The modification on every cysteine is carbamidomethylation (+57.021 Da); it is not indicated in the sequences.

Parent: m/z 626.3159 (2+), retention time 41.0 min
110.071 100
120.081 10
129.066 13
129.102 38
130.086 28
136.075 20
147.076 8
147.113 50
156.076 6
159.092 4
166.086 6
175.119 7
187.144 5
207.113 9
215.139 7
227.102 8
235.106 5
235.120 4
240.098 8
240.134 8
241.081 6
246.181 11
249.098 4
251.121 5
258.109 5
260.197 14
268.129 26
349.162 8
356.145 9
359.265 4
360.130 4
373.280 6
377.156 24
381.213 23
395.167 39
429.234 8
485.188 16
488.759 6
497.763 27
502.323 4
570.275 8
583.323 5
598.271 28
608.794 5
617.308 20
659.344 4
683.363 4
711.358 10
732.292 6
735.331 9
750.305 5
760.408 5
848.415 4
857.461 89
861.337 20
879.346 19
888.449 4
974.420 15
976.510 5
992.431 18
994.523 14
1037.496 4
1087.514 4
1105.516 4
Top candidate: EQHPEEELIK (near certain)
Elemental formula: C54H86N14O20
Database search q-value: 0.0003
Protein match: Spectrin alpha chain, non-erythrocytic 1 (SPTAN1, A0A3Q1N827)
Location: 218-227
Protein's organism: Bos taurus
Neutral mass: 1250.617 Da
Cleavage: one end was not made by the enzyme
Stretches of unproven order: E1-Q2
Fragment matches: 110.071 = immonium H, 857.461 = y7, 147.113 = y1, 395.167 = b3, 129.102 = y1-H2O, 130.086 = y1-NH3, 598.271 = PEEEL internal, 497.763 = y8++, 377.156 = b3-H2O, 617.308 = parent-H2O++, 861.337 = b7-H2O, 879.346 = b7, 992.431 = b8, 485.188 = PEEE internal, 974.420 = b8-H2O, 260.197 = y2, 994.523 = y8, 711.358 = PEEELI internal, 356.145 = PEE internal, 227.102 = PE internal, 240.098 = b2-H2O, 429.234 = y7++, 241.081 = b2-NH3, 488.759 = y8-H2O++, 732.292 = b6-H2O, 373.280 = y3, 976.510 = y8-H2O, 258.109 = b2, 760.408 = y6, 750.305 = b6, 235.120 = HP internal, 1105.516 = b9, 1087.514 = b9-H2O, 502.323 = y4

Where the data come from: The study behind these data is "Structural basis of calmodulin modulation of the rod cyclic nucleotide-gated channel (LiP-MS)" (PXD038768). In terms of species, the sample is from Bos taurus. Rod outer segments in LiP buffer, calmodulin titration, 5 min proteinase K or water, boiled, deoxycholate, TCEP/iodoacetamide, trypsin/Lys-C, C18 cleanup; Easy-nLC 1200 C18 120 min gradient, Orbitrap Exploris 480, 41-window DIA; pooled DDA for library. Sample details: material: rod outer segment membranes. The proteins had been digested by trypsin. Measured on Orbitrap Exploris 480 (HCD).